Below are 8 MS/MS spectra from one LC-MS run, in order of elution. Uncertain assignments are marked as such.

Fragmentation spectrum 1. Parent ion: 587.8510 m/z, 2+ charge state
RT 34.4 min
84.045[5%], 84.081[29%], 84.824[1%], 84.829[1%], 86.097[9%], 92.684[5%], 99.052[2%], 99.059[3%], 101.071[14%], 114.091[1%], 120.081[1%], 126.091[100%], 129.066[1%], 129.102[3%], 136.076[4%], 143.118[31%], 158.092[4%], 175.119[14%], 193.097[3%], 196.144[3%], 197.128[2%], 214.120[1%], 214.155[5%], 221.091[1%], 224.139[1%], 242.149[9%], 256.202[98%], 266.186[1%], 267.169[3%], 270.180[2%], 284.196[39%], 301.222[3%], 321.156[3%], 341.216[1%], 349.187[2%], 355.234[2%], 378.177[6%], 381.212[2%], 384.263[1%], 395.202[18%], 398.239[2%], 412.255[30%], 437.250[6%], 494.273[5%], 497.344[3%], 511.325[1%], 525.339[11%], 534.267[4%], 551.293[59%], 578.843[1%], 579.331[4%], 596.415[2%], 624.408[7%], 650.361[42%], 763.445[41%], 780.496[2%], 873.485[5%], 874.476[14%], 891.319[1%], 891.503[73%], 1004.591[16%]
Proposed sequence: K(ac)LQLVGVGYR
Conf.: strong, 90%
Peak assignments: y1 (175.12); y3 (395.20); y4 (494.27); y5 (551.29); y6 (650.36); y7 (763.45); y8 (891.50); y9 (1004.59); b2 (284.20); b3 (412.26); b4 (525.34); b5 (624.41); b6++ (341.22); b7 (780.50); y1-NH3 (158.09); y2-NH3 (321.16); y3-NH3 (378.18); y5-NH3 (534.27); y8-NH3 (874.48); b2-H2O (266.19); b2-NH3 (267.17); a1 (143.12); a2 (256.20); a3 (384.26); a4 (497.34); a5 (596.42); precursor-H2O++ (578.84); precursor-NH3++ (579.33); GY-CO internal (193.10); GVG internal (214.12); LQ-CO internal (214.16); GY internal (221.09); LQ internal (242.15); LVG internal (270.18); LQL internal (355.23); QLVG internal (398.24); imm. Q-NH3 (84.05); imm. L/I (86.10); imm. Q (101.07); imm. K(ac)-NH3 (126.09); imm. Y (136.08)

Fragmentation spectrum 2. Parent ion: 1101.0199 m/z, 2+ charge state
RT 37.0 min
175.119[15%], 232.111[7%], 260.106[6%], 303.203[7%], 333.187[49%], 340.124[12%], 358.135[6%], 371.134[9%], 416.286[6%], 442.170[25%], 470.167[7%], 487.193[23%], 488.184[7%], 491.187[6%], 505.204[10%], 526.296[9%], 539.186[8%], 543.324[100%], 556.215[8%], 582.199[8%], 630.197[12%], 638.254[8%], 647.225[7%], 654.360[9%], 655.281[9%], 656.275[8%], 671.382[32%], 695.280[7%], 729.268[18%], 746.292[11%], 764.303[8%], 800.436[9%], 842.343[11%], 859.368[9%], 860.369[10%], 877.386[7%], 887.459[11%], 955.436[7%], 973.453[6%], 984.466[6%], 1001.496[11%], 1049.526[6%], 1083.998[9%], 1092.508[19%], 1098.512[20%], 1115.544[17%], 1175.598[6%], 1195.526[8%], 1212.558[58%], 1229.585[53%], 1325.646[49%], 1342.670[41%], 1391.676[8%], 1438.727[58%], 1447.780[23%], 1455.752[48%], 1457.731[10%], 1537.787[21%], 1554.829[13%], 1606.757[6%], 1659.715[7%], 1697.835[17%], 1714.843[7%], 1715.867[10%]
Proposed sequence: FD(-h2o)GNAC(cam)VILNNNSEQPIGTR
Conf.: weak, 45%
Alternative assignments: FD(-h2o)GNAC(cam)VLLNNNSEQPIGTR [weak, 45%]
These differ only by I and L, which have the same mass.
Peak assignments, assuming the first: y1 (175.12); y3 (333.19); y5 (543.32); y6 (671.38); y8 (887.46); y9 (1001.50); y10 (1115.54); y11 (1229.59); y12 (1342.67); y13 (1455.75); y14 (1554.83); y15 (1714.84); b5 (487.19); b6 (647.23); b7 (746.29); b8 (859.37); y5-NH3 (526.30); y6-NH3 (654.36); y9-NH3 (984.47); y10-NH3 (1098.51); y11-NH3 (1212.56); y12-NH3 (1325.65); y13-NH3 (1438.73); y14-NH3 (1537.79); y15-NH3 (1697.84); b5-NH3 (470.17); b6-NH3 (630.20); b7-NH3 (729.27); b8-NH3 (842.34); b9-NH3 (955.44); precursor-NH3++ (1092.51); C(cam)V-CO internal (232.11); C(cam)V internal (260.11); D(-h2o)GNA internal (340.12); b8 isotope (860.37)

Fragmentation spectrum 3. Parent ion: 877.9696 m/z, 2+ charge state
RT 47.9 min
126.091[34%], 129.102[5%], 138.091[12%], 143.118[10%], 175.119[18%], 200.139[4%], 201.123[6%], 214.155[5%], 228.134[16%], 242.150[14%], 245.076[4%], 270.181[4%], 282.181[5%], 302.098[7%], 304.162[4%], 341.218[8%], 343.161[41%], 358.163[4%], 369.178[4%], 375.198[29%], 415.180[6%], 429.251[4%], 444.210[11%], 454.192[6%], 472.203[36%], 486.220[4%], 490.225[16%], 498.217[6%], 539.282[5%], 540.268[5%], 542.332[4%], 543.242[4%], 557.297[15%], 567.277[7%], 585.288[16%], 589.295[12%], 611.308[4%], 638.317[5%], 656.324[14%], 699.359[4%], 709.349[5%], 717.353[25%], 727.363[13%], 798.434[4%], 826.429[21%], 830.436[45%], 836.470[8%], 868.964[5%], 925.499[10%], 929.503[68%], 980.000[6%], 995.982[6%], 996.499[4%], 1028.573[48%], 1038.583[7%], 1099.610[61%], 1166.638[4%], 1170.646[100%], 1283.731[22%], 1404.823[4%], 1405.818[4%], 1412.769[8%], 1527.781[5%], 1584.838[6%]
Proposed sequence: K(ac)GDEIAAVVLQVDAER
Conf.: strong, 90%
Peak assignments: y1 (175.12); y2 (304.16); y3 (375.20); y4 (490.23); y5 (589.30); y6 (717.35); y7 (830.44); y8 (929.50); y9 (1028.57); y10 (1099.61); y11 (1170.65); y12 (1283.73); y13 (1412.77); b2 (228.13); b3 (343.16); b4 (472.20); b5 (585.29); b6 (656.32); b7 (727.36); b8 (826.43); b9 (925.50); b10 (1038.58); b11 (1166.64); b4-H2O (454.19); b5-H2O (567.28); b6-H2O (638.32); b7-H2O (709.35); a1 (143.12); a2 (200.14); a4 (444.21); a5 (557.30); a8 (798.43); precursor-H2O++ (868.96); LQ-CO internal (214.16); LQ internal (242.15); DE internal (245.08); AVV internal (270.18); GDE internal (302.10); VLQ internal (341.22); DEI internal (358.16); GDEI internal (415.18); imm. K(ac)-NH3 (126.09)

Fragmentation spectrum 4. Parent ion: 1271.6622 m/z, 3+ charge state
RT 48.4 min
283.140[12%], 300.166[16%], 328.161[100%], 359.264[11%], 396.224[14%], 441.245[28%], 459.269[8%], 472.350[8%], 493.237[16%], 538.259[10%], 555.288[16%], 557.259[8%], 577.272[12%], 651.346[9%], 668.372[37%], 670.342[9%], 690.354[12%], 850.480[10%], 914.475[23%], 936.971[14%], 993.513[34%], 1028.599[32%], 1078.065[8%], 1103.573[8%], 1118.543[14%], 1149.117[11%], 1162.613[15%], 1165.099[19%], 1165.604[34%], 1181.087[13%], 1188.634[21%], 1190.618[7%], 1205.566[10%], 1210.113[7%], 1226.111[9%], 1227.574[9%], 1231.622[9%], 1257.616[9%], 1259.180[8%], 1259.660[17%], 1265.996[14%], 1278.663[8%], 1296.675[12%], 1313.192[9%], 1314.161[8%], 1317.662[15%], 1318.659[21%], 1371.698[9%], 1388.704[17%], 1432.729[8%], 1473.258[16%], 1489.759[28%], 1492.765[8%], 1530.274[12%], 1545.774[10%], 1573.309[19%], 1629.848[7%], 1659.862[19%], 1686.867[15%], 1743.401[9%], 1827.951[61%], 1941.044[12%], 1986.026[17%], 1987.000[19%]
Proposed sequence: (cam)-GNVINLSLGFSHPVDHQLPAGITAEC(cam)PTQTEIVLK
Conf.: weak, 55%
Peak assignments: y3 (359.26); y4 (472.35); y9 (1028.60); y10 (1188.63); y11 (1317.66); y12 (1388.70); y13 (1489.76); y15 (1659.86); y17 (1827.95); y17++ (914.48); y18 (1941.04); y20++ (1103.57); y27++ (1473.26); y29++ (1573.31); y30++ (1629.85); y31++ (1686.87); y32++ (1743.40); b3 (328.16); b4 (441.25); b5 (555.29); b6 (668.37); b12 (1296.68); b17++ (936.97); b18 (1986.03); b18++ (993.51); b22++ (1162.61); b25++ (1313.19); y12-NH3 (1371.70); b5-NH3 (538.26); b6-NH3 (651.35); b8-H2O (850.48); b12-H2O (1278.66); b27-H2O++ (1432.73); a3 (300.17); precursor-NH3+++ (1266.00); PTQTE internal (557.26); PVDHQ internal (577.27); PTQTEI internal (670.34); PVDHQL internal (690.35); y11 isotope (1318.66)

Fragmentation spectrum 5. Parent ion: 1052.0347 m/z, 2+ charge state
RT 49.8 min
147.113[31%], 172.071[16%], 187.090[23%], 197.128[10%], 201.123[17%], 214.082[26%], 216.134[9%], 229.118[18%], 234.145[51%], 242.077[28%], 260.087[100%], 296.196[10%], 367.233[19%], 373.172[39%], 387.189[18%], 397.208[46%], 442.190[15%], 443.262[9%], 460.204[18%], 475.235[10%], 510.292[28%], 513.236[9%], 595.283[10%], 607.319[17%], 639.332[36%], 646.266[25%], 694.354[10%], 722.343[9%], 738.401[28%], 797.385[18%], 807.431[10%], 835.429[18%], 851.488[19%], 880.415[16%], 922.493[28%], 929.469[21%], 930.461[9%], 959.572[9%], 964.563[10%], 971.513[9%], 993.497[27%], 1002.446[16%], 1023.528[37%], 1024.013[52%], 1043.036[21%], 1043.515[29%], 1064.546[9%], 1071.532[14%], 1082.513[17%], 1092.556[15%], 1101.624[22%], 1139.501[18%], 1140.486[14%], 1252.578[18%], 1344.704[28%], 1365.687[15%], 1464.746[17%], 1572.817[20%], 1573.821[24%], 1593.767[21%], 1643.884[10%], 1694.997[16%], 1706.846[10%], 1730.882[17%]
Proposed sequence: (cam)-SDLSADINEHLIVELYSK
Conf.: moderate, 70%
Peak assignments: y1 (147.11); y2 (234.15); y3 (397.21); y4 (510.29); y5 (639.33); y6 (738.40); y7 (851.49); y8 (964.56); y9 (1101.62); y11 (1344.70); y13 (1572.82); y14 (1643.88); y15 (1730.88); y16++ (922.49); b2 (260.09); b3 (373.17); b4 (460.20); b6 (646.27); b9 (1002.45); b10 (1139.50); b11 (1252.58); b12 (1365.69); b13 (1464.75); b14 (1593.77); b14++ (797.39); b15 (1706.85); y2-H2O (216.13); y10-NH3++ (607.32); b2-H2O (242.08); b4-H2O (442.19); b5-H2O (513.24); precursor-H2O++ (1043.04); precursor-NH3++ (1043.52); LS internal (201.12); DL internal (229.12); DLSA internal (387.19); y13 isotope (1573.82)

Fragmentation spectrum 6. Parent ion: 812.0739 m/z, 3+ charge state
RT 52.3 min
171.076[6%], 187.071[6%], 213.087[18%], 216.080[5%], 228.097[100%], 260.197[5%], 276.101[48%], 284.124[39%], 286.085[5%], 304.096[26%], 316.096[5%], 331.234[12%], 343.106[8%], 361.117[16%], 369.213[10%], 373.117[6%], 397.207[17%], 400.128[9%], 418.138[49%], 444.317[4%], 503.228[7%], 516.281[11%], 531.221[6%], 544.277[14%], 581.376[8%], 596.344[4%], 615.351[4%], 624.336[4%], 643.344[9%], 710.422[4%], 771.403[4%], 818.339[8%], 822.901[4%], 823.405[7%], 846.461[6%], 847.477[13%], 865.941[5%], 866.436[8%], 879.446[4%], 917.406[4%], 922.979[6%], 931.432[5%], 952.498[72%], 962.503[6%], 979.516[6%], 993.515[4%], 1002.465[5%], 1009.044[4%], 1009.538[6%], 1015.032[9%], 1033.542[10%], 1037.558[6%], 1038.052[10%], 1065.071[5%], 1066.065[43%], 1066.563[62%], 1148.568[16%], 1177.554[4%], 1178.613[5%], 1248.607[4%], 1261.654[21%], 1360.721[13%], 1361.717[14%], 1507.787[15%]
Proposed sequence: DM(cam)GGLPDALFVIDADHEHIAIK
Conf.: very weak, 25%
Alternative assignments: D(cam)MGGLPDALFVIDADHEHIAIK [very weak, 25%]; (cam)-DMGGLPDALFVIDADHEHIAIK [very weak, 25%]
Same sequence; the site is what is uncertain.
Peak assignments, assuming the first: y2 (260.20); y3 (331.23); y4 (444.32); y5 (581.38); y6 (710.42); y7 (847.48); y8 (962.50); y9 (1033.54); y10 (1148.57); y11 (1261.65); y12 (1360.72); y13 (1507.79); y15++ (846.46); y17++ (952.50); y18++ (1009.04); y19++ (1037.56); y20++ (1066.07); b2 (304.10); b3 (361.12); b4 (418.14); b5 (531.22); b2-H2O (286.09); b3-H2O (343.11); b4-H2O (400.13); a2 (276.10); a5 (503.23); DA internal (187.07); PD internal (213.09); PDA internal (284.12); LPDA internal (397.21); PDALF internal (544.28); PDALFV internal (643.34); y18++ isotope (1009.54); y19++ isotope (1038.05); y20++ isotope (1066.56); y12 isotope (1361.72)

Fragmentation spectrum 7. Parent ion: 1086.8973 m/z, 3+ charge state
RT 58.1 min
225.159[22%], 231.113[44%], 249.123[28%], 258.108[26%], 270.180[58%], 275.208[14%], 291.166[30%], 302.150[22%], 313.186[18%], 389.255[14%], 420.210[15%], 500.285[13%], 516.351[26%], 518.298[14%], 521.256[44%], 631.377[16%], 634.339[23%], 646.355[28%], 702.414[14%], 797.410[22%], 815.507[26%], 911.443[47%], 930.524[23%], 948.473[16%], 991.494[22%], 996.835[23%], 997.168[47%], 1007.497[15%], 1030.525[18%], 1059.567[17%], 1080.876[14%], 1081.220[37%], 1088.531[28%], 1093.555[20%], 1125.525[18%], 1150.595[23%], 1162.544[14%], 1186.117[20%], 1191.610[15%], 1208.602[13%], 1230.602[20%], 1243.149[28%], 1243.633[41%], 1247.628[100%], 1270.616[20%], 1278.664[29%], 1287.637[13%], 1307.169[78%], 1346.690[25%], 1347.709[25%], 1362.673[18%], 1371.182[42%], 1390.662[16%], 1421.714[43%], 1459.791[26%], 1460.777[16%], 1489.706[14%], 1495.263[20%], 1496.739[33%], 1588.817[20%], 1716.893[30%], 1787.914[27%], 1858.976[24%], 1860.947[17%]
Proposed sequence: VAVFTQGANAEAAK(ac)AAGAELVGMEDLADQIKK
Conf.: strong, 85%
Peak assignments: y2 (275.21); y4 (516.35); y5 (631.38); y6 (702.41); y7 (815.51); y8 (930.52); y9 (1059.57); y11 (1247.63); y12 (1346.69); y13 (1459.79); y14 (1588.82); y16 (1716.89); y17 (1787.91); y18 (1858.98); y22++ (1150.60); y23++ (1186.12); y24++ (1243.15); y25++ (1278.66); y26++ (1307.17); y27++ (1371.18); y28++ (1421.71); y29++ (1495.26); y29+++ (997.17); b3 (270.18); b5 (518.30); b6 (646.36); b11 (1088.53); b13 (1230.60); y27-NH3++ (1362.67); b5-H2O (500.29); b20-NH3++ (948.47); b26-NH3++ (1270.62); precursor-H2O+++ (1080.88); precursor-NH3+++ (1081.22); FT-H2O internal (231.11); FT internal (249.12); GAE internal (258.11); AAK(ac) internal (313.19)

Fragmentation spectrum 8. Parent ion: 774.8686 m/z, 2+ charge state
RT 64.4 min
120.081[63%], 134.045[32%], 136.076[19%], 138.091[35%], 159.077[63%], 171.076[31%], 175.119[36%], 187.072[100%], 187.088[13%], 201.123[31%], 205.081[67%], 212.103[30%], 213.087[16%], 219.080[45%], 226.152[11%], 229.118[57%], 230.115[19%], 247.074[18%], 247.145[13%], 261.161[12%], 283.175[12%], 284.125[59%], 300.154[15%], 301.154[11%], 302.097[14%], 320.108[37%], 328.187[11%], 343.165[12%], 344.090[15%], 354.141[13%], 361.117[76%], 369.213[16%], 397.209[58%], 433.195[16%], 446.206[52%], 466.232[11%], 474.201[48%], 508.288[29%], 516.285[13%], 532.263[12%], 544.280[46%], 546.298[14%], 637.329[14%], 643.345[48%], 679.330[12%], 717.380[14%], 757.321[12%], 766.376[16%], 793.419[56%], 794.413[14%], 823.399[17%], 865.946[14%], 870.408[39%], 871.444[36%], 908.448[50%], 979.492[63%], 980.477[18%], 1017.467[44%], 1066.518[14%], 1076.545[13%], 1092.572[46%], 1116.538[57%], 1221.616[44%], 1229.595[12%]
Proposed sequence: DMGGLPDALFVIDAD
Conf.: very strong, 99%
Peak assignments: y1 (134.05); y2 (205.08); y3 (320.11); y4 (433.20); y5 (532.26); y6 (679.33); b2 (247.07); b4 (361.12); b5 (474.20); b8 (757.32); b9 (870.41); b10 (1017.47); b11 (1116.54); y2-H2O (187.07); y3-H2O (302.10); a2 (219.08); a5 (446.21); PDA internal (284.13); DAL internal (300.15); VID internal (328.19); LPDA internal (397.21); PDALF internal (544.28); PDALFV internal (643.35); imm. F (120.08)

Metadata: Recorded for this sample: method: data-dependent acquisition. Peptides were produced with trypsin as the protease. Tandem mass spectra were obtained by HCD.